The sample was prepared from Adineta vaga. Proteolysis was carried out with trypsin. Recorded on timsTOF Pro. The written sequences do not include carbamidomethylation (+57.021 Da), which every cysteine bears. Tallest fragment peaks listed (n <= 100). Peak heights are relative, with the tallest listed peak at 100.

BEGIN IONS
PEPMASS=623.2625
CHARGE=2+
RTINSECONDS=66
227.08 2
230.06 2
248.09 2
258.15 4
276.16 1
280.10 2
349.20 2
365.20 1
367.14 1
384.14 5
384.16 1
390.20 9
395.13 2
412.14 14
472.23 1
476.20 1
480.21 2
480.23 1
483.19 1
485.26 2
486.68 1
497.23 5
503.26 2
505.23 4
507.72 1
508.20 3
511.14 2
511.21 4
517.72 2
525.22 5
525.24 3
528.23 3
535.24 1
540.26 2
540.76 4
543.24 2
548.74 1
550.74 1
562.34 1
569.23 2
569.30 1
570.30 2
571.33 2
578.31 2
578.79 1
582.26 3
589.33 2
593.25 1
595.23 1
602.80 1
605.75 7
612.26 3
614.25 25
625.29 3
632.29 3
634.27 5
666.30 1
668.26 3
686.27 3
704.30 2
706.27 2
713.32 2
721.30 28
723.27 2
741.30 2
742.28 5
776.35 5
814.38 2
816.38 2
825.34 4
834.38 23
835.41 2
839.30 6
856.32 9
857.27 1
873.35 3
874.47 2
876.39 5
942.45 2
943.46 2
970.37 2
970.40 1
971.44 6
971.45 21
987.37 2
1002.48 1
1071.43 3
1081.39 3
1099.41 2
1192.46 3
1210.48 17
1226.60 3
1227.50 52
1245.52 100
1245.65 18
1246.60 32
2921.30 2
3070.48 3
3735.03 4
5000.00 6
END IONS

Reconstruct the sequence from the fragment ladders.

Precursor m/z 623.2625, charge 2+, neutral mass 1244.510 Da.

Reading from the C-terminal end, the y series starts at water plus a proton (19.018):
y2 276.16: +257.14 = maybe E + K, or R + T; order not shown
y3 390.20: +114.04 = N
y4 505.23: +115.03 = D
y5 634.27: +129.04 = E
y6 721.30: +87.03 = S
y7 834.38: +113.08 = L/I
y8 971.44: +137.06 = H
Final y -> MH+: 274.08 = maybe C(+57.02) + N; order not shown

b series (read from the N-terminus; start 1.007, a proton):
b? 412.14: +411.13 = residues left unassigned
b? 525.22: +113.08 = L/I
b? 612.26: +87.04 = S
b? 741.30: +129.04 = E
b? 856.32: +115.02 = D
b? 970.37: +114.05 = N
b? 1099.41: +129.04 = E
From the final b ion to the full peptide (MH+, water subtracted): 128.10 = K

Sequence with mass gaps: <274.08>HLSEDNEK. L stands for leucine or isoleucine, which have the same mass.

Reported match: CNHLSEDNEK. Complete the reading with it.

C(cam)N weighs 274.074, for the gap of 274.08.
Calculated mass 1244.509 Da; observed 1244.510 Da.

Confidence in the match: very high, 99%
Peak labels:
258.15,y2-H2O
276.16,y2
384.14,a3
390.20,y3
412.14,b3
497.23,a4
505.23,y4
508.20,b4-NH3
525.22,b4
543.24,y9++
595.23,b5-NH3
612.26,b5
614.25,prec-H2O++
634.27,y5
721.30,y6
741.30,b6
816.38,y7-H2O
834.38,y7
839.30,b7-NH3
856.32,b7
970.37,b8
971.44,y8
1081.39,b9-H2O
1099.41,b9
1245.52,prec